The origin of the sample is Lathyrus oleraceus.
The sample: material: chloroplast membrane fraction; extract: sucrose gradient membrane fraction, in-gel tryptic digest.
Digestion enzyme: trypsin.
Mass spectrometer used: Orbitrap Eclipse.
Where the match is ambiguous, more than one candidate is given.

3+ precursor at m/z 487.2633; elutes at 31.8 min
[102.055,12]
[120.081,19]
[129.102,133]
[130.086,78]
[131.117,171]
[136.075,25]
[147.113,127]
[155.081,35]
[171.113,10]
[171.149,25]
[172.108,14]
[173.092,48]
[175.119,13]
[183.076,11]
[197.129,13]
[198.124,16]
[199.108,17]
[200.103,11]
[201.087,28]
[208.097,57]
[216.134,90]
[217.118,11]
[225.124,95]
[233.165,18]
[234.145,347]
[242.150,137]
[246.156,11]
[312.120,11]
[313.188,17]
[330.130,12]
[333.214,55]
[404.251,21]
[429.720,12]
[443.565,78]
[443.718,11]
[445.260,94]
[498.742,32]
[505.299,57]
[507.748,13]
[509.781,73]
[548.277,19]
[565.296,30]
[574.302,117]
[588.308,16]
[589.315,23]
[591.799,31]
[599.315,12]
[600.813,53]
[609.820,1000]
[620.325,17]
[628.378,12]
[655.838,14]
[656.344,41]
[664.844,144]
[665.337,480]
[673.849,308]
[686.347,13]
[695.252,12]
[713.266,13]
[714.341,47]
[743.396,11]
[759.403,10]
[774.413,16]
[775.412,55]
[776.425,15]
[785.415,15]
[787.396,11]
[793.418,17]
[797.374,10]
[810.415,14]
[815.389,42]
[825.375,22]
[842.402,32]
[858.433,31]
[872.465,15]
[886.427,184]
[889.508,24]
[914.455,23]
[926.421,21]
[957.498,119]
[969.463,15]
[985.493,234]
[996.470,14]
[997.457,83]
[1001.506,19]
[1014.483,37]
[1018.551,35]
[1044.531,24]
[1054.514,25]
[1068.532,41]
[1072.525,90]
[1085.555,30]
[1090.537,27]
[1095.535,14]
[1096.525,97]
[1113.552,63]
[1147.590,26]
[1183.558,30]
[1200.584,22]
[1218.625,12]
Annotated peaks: 147.113: y_1; 234.145: y_2; 333.214: y_3; 404.251: y_4; 505.299: y_5; 620.325: y_6; 776.425: y_7; 889.508: y_8; 445.260: y_8++; 1018.551: y_9; 509.781: y_9++; 1147.590: y_10; 574.302: y_10++; 1218.625: y_11; 609.820: y_11++; 673.849: y_12++; 242.150: b_2; 313.188: b_3; 129.102: y_1-H2O; 130.086: y_1-NH3; 216.134: y_2-H2O; 217.118: y_2-NH3; 759.403: y_7-NH3; 565.296: y_10-H2O++; 600.813: y_11-H2O++; 664.844: y_12-H2O++; 665.337: y_12-NH3++; 225.124: b_2-NH3; 155.081: int(TA-H2O); 171.113: int(AV); 172.108: int(QA-CO); 173.092: int(TA); 183.076: int(AE-H2O); 200.103: int(QA); 201.087: int(AE); 312.120: int(AEE-H2O); 330.130: int(AEE); 102.055: imm E
Best candidate: LQAEELRDTAVSK
Probability: 0.99
PTMs: none | Molecular formula: C61H106N18O23 | Monoisotopic mass: 1458.7678 Da | Precursor mass error: +0.2 ppm | Intensity explained: 62% | Backbone bonds with an ion: 12 of 12 | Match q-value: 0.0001 | Taxon: Pisum sativum | Residues the ladder does not order: none